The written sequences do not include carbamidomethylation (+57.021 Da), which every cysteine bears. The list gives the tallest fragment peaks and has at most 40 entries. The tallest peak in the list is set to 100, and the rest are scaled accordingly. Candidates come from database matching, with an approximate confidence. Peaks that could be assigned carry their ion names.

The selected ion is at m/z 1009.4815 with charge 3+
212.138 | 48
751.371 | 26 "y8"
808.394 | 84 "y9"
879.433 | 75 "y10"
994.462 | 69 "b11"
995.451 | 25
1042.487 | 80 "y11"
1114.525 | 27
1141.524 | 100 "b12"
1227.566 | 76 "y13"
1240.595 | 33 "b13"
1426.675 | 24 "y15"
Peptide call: AAAADGHADTIFVTSTAAQNAYAGGAGYNAAK
Posterior probability: 0.90
Theoretical neutral mass: 3025.4166 Da
Precursor error: +2.0 ppm
Backbone bonds with an ion: 9 of 31
Precursor neutral mass: 3025.423 Da

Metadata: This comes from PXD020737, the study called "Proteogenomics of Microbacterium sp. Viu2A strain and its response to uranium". The material is from Microbacterium sp. Digestion of the proteins employed trypsin. MS used: Q Exactive HF.